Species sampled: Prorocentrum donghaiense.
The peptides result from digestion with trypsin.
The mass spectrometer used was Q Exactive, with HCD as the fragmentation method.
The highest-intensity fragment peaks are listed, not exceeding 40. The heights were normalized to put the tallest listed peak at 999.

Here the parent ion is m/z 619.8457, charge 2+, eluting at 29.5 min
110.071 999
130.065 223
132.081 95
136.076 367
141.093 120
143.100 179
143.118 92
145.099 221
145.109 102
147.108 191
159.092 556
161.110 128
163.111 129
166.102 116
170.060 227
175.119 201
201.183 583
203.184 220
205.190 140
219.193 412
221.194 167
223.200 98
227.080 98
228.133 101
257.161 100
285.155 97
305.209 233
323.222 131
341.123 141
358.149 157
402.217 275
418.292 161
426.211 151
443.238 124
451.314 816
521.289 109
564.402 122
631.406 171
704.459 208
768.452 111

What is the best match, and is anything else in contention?
WGGGIM(+15.99)GIK(+304.21), probability 0.99

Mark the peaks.
W immonium = 159.092, b4 = 358.149, y1 = 451.314, y2 = 564.402, y4-CH4SO = 704.459, y4 = 768.452